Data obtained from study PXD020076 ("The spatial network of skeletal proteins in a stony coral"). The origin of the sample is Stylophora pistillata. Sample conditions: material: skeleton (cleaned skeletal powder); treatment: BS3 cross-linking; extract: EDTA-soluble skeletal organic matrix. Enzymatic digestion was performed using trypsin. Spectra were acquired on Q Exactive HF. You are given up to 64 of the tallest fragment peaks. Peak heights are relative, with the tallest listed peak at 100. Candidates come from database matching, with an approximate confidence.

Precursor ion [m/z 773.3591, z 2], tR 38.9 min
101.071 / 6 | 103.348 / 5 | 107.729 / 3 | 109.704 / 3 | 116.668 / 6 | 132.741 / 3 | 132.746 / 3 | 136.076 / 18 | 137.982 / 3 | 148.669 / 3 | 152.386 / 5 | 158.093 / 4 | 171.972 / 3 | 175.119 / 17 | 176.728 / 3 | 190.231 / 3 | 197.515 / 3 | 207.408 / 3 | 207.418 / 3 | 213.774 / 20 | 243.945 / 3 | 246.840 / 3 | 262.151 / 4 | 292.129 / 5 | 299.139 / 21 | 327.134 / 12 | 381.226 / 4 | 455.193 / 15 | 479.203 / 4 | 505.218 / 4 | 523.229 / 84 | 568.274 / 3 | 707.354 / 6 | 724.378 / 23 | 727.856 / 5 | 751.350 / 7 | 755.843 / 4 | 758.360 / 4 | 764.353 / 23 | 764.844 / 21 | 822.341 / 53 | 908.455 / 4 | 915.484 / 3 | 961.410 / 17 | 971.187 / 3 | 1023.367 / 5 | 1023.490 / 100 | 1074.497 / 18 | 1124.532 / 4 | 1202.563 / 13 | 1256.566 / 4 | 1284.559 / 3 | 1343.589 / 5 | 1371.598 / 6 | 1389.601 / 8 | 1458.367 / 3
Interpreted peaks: b8 1023.49, y4 523.23, y7 822.34, b5 724.38, p-H2O++ 764.35, p-NH3++ 764.84, a2 299.14, immonium Y 136.08, y9-NH3 1074.50, y8-NH3 961.41, y1 175.12, b3 455.19, y10-NH3 1202.56, b2 327.13, b11 1371.60, b5-NH3 707.35, immonium Q 101.07, internal YQ 292.13, y2 262.15, b7 908.46, a10 1256.57, b9 1124.53, y4-H2O 505.22, y1-NH3 158.09, b10 1284.56, b4 568.27
Match: YYQLRPSDTC[Carbamidomethyl]SR
Posterior probability: 99%
Not ruled out: nothing close
Modified residues: carbamidomethylation on C10
Molecular formula: C65H100N20O22S
Mass error: -0.3 ppm
Matched intensity: 79%
Bond coverage: 9 of 11
From protein: Sushi domain-containing protein (M1TA67)
Species: Stylophora pistillata
Residues the ladder does not order: P6-S7